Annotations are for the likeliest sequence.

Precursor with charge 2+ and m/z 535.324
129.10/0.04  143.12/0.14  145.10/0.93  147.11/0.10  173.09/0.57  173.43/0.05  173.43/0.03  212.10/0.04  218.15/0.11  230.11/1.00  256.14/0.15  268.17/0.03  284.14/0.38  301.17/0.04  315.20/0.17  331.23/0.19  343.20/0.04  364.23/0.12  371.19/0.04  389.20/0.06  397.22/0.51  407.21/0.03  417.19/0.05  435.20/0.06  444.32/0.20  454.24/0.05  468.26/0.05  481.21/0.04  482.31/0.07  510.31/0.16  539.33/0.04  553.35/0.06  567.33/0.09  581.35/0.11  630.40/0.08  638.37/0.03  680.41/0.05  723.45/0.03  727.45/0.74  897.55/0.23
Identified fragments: 147.11 is y1, 218.15 is y2, 331.23 is y3, 444.32 is y4, 630.40 is y5, 727.45 is y6, 364.23 is y6 2+, 897.55 is y8, 173.09 is b2, 230.11 is b3, 343.20 is b4, 129.10 is y1-H2O, 212.10 is b3-H2O, 145.10 is a2, 315.20 is a4, 256.14 is int. PW-CO, 268.17 is int. GLP, 284.14 is int. PW, 397.22 is int. LPW, 454.24 is int. GLPW, 510.31 is int. LPWL, 581.35 is int. PWLLA
Candidate: ATGLPWLLAK
Conf.: very strong, 99%
Modified residues: none
Formula: C52H84N12O12
Share of listed intensity explained: 86%
Bonds covered: 8 of 9
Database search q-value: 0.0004
Residues whose order the peaks leave open: A1-T2

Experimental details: The proteins underwent trypsin digestion. MS2 spectra: HCD, acquired on Orbitrap Fusion.